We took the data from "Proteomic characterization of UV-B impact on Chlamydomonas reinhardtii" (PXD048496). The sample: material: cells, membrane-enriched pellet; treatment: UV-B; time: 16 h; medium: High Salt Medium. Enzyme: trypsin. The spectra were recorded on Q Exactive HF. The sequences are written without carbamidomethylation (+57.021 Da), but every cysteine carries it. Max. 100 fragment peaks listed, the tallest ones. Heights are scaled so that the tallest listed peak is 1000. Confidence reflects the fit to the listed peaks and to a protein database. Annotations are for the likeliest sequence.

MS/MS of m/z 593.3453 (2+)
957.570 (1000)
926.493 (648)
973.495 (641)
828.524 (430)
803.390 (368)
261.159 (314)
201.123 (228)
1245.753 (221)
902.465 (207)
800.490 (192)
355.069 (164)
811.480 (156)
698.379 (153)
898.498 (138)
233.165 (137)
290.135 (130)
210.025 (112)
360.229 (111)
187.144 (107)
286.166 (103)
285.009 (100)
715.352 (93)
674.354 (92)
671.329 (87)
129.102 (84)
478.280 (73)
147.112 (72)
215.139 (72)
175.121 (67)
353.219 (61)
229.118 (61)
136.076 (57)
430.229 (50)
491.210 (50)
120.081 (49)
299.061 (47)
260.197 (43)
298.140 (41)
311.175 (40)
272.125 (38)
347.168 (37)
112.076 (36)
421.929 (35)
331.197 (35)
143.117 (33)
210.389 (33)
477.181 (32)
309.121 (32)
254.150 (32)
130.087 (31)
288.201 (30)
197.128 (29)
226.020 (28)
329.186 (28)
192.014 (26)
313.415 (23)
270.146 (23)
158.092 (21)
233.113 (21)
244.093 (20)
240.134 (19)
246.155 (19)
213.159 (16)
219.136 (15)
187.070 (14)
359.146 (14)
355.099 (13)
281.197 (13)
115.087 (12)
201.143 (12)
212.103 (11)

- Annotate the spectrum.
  [(147.112, "y_1 +K"), (260.197, "y_2 +L"), (828.524, "y_7"), (957.570, "y_8 +E"), (229.118, "b_2 +DI"), (698.379, "b_6"), (926.493, "b_8 +VE"), (129.102, "y_1-H2O"), (130.087, "y_1-NH3"), (201.123, "a_2"), (898.498, "a_8")]

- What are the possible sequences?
  DIEAIRVELK
Chance of being right: 90%

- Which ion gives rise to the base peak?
  The ion observed at m/z 957.570 is y_8. It represents the last 8 residues (EAIRVELK), charge 1+.

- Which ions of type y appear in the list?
  y1, y2, y7 and y8.

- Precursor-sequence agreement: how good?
  The calculated value is m/z 593.3455, and the resulting error is -0.4 ppm.